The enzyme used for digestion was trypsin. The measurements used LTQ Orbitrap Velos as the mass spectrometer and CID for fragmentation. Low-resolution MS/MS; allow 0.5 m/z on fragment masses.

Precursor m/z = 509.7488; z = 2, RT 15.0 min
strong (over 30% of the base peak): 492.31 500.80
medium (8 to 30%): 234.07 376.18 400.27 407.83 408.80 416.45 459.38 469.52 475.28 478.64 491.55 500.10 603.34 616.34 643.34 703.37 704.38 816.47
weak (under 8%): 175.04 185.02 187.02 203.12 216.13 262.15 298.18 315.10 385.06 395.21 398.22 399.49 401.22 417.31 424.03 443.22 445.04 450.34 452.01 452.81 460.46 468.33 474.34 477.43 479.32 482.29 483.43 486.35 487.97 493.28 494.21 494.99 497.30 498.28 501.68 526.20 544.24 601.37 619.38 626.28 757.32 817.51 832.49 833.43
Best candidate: DAQTQVNSR - confident
Bond coverage: 7 of 8 | Neutral mass: 1017.483 Da | Residues the ladder does not order: D1-A2
Assignments: {"y1": 175.04, "y2": 262.15, "y3": 376.18, "y4": 475.28, "y5": 603.34, "y6": 704.38, "y7": 832.49, "b2": 187.02, "b3": 315.10, "b5": 544.24, "b6": 643.34, "b7": 757.32, "y7-H2O++": 407.83, "b3-NH3": 298.18, "b4-H2O": 398.22, "b5-H2O": 526.20, "b6-NH3": 626.28, "p-H2O++": 500.80}